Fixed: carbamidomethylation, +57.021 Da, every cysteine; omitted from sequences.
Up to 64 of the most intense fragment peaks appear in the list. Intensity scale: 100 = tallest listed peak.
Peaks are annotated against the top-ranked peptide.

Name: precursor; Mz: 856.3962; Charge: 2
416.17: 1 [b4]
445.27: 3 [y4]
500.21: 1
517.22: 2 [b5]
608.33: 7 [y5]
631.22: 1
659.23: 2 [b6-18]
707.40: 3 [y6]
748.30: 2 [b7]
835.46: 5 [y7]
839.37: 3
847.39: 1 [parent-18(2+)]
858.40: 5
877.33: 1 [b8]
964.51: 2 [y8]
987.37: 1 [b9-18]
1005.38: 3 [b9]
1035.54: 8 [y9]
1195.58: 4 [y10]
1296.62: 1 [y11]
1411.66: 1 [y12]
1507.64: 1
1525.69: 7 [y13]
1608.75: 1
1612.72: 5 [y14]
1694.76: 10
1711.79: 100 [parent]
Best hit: VSNDTCAEQVYNAIK - confident
Molecular formula: C71H114N20O27S
Monoisotopic mass: 1710.7883 Da
Precursor mass error: -6.1 ppm
Backbone bonds with an ion: 11 of 14
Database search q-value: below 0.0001
Protein match: NADP-dependent oxidoreductase domain-containing protein (PDIGIT_LOCUS10505, A0A9W4UNC3)
Observed mass: 1710.778 Da
Residues the ladder does not order: N12-K15

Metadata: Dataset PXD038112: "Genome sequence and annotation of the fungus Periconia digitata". Sample origin: Periconia digitata. Recorded for this sample: strain: Y3 (CNCM I-4278); material: mycelium. Digestion was done with trypsin. The measurements were made on timsTOF Pro.